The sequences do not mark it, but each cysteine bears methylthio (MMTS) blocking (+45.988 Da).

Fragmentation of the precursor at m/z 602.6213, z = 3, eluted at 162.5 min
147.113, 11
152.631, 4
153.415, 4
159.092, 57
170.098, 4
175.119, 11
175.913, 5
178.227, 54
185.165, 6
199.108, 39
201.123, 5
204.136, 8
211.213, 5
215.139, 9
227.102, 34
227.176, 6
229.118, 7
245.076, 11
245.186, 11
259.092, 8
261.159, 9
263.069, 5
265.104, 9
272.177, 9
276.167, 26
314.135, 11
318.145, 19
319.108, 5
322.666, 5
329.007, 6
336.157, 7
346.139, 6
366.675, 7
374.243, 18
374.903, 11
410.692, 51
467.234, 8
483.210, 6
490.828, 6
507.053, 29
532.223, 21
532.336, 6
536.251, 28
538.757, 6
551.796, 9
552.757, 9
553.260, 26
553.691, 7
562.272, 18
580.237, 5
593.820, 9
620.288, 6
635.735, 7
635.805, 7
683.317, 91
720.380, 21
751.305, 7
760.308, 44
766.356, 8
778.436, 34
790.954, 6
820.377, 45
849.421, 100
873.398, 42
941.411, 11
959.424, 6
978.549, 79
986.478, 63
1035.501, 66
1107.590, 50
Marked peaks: 175.119 (y1) | 276.167 (y2) | 536.251 (y4) | 683.317 (y5) | 820.377 (y6) | 410.692 (y6++) | 467.234 (y7++) | 760.308 (b6) | 873.398 (b7) | 986.478 (b8) | 562.272 (b9++) | 635.805 (b10++) | 245.076 (b2-H2O)
Suggested sequence: CLRPEDILHFMETR (near certain)
Mods: only the fixed ones | Formula: C77H124N22O22S3 | Calculated monoisotopic mass: 1804.8423 Da | Mass error: -0.1 ppm | Bond coverage: 7 of 13 | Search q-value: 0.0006 | Source protein: DNA-directed RNA polymerase I subunit RPA1 (Polr1a, O35134) | Taxon: Mus musculus | Neutral mass: 1804.842 Da

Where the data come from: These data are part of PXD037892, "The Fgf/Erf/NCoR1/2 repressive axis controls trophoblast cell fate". Material from Mus musculus was analysed. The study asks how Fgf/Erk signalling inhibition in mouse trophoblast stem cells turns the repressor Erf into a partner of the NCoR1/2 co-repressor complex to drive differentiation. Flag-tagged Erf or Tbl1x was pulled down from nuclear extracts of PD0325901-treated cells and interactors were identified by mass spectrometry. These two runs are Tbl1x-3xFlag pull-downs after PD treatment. Conditions of this sample: strain: TSGFP trophoblast stem cell line; material: trophoblast stem cells; genotype: Tbl1x-3xFlag overexpression; treatment: PD0325901; dose: 3 µM; extract: anti-FLAG co-immunoprecipitation of nuclear extract, on-bead digest; method: Orbitrap Fusion Lumos. Enzymatic digestion was performed using trypsin. MS/MS fragmentation: HCD.